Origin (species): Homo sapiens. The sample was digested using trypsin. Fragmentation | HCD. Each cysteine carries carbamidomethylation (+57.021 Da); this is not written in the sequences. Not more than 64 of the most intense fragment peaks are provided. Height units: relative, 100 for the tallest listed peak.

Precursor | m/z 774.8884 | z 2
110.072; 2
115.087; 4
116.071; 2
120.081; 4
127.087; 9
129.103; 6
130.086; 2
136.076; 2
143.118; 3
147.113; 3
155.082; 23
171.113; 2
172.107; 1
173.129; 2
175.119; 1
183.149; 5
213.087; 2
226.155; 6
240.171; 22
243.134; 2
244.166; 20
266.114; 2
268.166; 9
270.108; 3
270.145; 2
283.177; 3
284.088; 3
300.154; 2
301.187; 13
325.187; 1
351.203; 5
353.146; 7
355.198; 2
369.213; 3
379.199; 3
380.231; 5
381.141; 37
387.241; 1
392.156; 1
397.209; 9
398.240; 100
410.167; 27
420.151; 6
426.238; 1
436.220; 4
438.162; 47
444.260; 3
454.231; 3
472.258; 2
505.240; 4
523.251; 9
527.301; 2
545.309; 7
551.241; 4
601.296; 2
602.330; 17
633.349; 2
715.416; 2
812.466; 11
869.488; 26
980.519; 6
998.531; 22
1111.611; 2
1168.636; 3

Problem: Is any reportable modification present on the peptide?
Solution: Yes. Present: cyclisation to pyroglutamate on the N-terminus.

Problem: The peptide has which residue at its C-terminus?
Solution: Lysine, i.e. K.

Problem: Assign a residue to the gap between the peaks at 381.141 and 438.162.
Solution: A residue mass of 57.021, that of glycine (G), matches the observed gap of 57.021.

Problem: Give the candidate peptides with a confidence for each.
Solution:
1. [-17.0265]-QGDPGIEGPIGFPGPK	0.99

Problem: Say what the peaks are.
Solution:
147.113 → y1 +K
244.166 → y2 +P
301.187 → y3 +G
398.240 → y4 +P
545.309 → y5 +F
602.330 → y6 +G
715.416 → y7 +I
812.466 → y8 +P
869.488 → y9 +G
998.531 → y10 +E
1111.611 → y11 +I
1168.636 → y12 +G
633.349 → y13^2 +P
284.088 → b3 +[-17.0265]-QGD
381.141 → b4 +P
438.162 → b5 +G
551.241 → b6 +I
129.103 → y1-H2O
130.086 → y1-NH3
226.155 → y2-H2O
283.177 → y3-H2O
380.231 → y4-H2O
980.519 → y10-H2O
420.151 → b5-H2O
353.146 → a4
410.167 → a5
523.251 → a6
127.087 → internal PG-CO
143.118 → internal GI-CO
155.082 → internal PG
171.113 → internal GI
213.087 → internal DP
243.134 → internal IE
268.166 → internal PGI
270.108 → internal GDP
300.154 → internal GIE
325.187 → internal GPIG
397.209 → internal PGIE
454.231 → internal PGIEG
120.081 → immonium F